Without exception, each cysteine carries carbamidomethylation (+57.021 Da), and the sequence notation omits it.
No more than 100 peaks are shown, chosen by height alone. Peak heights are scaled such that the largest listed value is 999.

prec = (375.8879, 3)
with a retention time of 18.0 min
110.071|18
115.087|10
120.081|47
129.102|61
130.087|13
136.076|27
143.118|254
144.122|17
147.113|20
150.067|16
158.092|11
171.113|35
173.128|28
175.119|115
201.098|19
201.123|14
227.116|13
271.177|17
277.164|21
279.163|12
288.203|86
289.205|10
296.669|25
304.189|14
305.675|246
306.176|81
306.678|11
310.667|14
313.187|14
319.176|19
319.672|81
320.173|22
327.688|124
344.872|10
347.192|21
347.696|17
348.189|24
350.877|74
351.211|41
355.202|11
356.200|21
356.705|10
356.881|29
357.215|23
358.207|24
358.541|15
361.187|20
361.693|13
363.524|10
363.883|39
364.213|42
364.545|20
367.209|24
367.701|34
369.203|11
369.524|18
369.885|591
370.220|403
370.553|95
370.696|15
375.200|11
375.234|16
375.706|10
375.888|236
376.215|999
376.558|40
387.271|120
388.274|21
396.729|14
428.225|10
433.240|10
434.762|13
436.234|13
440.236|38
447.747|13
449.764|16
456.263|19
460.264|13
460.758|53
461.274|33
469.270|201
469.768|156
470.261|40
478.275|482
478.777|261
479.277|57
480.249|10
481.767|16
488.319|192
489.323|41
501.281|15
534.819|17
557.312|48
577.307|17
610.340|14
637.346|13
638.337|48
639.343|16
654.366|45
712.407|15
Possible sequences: {"GLSRSHTVLR": "99%"}
Elemental formula: C47H84N18O14
Monoisotopic mass: 1124.6414 Da
Explained intensity: 58%
Cleavages seen: 9 of 9
Residues the ladder does not order: none
Matched peaks: p-H2O+++ (369.885), y8++ (478.275), p-H2O+++ isotope (370.220), y8++ isotope (478.777), a2 (143.118), p+++ (375.888), y8-H2O++ (469.270), y4 (488.319), y8-H2O++ isotope (469.768), y3 (387.271), y1 (175.119), p-H2O+++ 2nd isotope (370.553), y2 (288.203), b6++ (319.672), y8++ 2nd isotope (479.277), b6 (638.337), y4 isotope (489.323), b2 (171.113), y9+++ (356.881), int LS-CO (173.128), y9+++ isotope (357.215), b6++ isotope (320.173), y3 isotope (388.274), b7-H2O++ (361.187), imm H (110.071), y9++ (534.819), a2 isotope (144.122), y2-NH3 (271.177), b6 isotope (639.343), b5 (501.281), y6 (712.407), a6 (610.340), b6-H2O++ (310.667), int LS (201.123), y5-H2O++ (304.189), y7++ (434.762), y1-NH3 (158.092), y2 isotope (289.205)

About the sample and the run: Conditions of this sample: run type: standard. The fragmentation method was HCD. Material: synthetic peptides.